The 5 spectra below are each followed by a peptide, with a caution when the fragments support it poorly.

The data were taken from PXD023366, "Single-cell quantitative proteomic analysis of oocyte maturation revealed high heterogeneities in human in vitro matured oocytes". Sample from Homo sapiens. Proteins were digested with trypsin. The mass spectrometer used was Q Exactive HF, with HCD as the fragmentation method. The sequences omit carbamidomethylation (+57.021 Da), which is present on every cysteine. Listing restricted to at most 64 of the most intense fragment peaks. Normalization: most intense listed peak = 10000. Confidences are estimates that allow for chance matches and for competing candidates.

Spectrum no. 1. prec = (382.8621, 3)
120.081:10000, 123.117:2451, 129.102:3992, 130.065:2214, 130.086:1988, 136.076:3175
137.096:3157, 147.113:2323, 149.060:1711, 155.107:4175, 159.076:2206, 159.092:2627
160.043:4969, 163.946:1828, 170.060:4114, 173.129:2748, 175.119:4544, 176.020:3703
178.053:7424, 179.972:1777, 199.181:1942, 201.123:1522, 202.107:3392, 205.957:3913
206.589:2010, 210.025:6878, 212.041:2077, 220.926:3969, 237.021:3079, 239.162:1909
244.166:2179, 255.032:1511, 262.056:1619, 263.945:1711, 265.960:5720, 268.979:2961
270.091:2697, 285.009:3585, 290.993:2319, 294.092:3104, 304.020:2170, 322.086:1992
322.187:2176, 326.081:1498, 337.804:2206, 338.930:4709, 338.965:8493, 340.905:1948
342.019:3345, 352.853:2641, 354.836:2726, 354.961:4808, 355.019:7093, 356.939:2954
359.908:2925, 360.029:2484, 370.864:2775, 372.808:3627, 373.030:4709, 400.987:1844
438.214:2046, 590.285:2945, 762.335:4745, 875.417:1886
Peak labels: 175.119: y1; 322.187: y2; 590.285: y4; 762.335: y6; 875.417: y7; 438.214: y7^2; 159.076: b2; 244.166: a3; 120.081: immonium F
Proposed peptide: ASLLGDMHFR
Confidence: 0.99

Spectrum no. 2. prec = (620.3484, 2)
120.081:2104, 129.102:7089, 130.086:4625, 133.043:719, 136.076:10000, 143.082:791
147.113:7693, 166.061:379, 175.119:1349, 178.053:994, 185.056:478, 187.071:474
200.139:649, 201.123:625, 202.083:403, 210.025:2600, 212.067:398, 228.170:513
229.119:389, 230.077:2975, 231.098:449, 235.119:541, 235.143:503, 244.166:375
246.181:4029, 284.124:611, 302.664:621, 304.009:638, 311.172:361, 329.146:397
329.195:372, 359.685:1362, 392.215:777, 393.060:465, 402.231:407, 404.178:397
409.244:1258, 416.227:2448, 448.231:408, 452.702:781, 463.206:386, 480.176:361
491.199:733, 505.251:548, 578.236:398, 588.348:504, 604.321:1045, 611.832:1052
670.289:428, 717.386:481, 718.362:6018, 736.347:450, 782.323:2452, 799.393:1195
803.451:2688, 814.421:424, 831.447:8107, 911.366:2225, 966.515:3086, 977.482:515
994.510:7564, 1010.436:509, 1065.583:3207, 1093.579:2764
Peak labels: 147.113: y1; 246.181: y2; 409.244: y3; 448.231: b3; 505.251: b4; 604.321: b5; 302.664: b5^2; 718.362: b6; 359.685: b6^2; 831.447: b7; 416.227: b7^2; 994.510: b8; 1093.579: b9; 129.102: y1-H2O; 130.086: y1-NH3; 228.170: y2-H2O; 392.215: y3-NH3; 814.421: b7-NH3; 977.482: b8-NH3; 803.451: a7; 966.515: a8; 1065.583: a9; 611.832: parent-NH3^2; 136.076: immonium Y
Proposed peptide: RYQGVNLYVK
Confidence: 0.99

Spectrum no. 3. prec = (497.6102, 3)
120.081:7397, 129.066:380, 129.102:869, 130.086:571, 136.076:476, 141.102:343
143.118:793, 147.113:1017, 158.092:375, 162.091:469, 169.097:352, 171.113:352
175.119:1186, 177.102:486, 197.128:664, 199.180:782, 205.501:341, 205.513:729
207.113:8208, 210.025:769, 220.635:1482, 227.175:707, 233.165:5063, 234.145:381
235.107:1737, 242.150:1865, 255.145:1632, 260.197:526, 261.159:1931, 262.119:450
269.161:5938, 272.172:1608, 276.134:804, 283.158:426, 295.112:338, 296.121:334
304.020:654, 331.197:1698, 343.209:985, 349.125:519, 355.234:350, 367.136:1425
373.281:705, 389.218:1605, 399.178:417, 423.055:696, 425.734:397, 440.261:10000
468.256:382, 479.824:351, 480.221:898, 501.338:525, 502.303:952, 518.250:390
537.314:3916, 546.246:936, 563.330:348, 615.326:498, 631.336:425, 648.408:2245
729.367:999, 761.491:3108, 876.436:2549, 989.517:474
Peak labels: 147.113: y1; 234.145: y2; 331.197: y3; 468.256: y4; 615.326: y5; 729.367: y6; 876.436: y7; 989.517: y8; 129.066: b2; 242.150: b3; 355.234: b4; 502.303: b5; 129.102: y1-H2O; 130.086: y1-NH3; 399.178: internal NFH; 546.246: internal FNFH; 120.081: immonium F
Proposed peptide: AGLLFIFNFHPSK
Confidence: 0.99

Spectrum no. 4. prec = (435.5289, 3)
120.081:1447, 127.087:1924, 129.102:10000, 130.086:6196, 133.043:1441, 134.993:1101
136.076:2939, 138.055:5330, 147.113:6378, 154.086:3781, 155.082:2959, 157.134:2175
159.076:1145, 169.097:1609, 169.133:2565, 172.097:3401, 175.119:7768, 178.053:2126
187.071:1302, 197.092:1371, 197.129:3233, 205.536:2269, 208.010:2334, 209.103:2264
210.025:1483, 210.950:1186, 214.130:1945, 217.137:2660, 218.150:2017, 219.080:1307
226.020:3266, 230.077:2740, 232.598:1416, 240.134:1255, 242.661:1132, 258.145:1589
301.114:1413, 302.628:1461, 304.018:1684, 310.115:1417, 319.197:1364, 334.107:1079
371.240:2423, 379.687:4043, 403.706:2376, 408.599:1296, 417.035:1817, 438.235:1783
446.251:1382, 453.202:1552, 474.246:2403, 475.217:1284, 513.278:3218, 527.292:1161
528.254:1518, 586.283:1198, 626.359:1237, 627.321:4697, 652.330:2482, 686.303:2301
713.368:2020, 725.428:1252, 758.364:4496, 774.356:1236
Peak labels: 147.113: y1; 218.150: y2; 319.197: y3; 513.278: y5; 758.364: y7; 379.687: y7^2; 453.202: y8^2; 129.102: y1-H2O; 130.086: y1-NH3; 197.092: b2-NH3
Proposed peptide: VNDAM(+15.99)NMGHTAK
Confidence: 0.80
Runners-up: VNDAMNM(+15.99)GHTAK [0.15]
The doubt is over which residue is modified.

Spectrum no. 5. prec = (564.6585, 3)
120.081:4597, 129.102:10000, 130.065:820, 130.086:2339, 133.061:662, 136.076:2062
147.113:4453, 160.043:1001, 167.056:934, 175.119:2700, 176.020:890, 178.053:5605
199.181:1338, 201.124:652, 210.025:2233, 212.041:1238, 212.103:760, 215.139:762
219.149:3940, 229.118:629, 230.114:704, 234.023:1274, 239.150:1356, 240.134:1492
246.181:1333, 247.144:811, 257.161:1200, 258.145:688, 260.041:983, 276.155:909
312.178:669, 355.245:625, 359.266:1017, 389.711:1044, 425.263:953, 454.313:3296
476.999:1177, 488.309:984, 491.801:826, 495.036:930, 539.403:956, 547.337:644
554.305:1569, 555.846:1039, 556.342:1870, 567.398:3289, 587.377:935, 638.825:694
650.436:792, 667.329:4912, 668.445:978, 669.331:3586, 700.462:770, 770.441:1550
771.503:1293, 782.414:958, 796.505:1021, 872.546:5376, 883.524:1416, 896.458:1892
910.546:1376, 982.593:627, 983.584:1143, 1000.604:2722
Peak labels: 175.119: y1; 312.178: y2; 425.263: y3; 554.305: y4; 669.331: y5; 782.414: y6; 896.458: y7; 355.245: b3; 454.313: b4; 567.398: b5; 668.445: b6; 796.505: b7; 910.546: b8; 239.150: b2-NH3; 120.081: b2-NH3^2; 219.149: b4-NH3^2; 650.436: b6-H2O; 539.403: a5
Proposed peptide: RVVVITQNIDELHR
Confidence: 0.99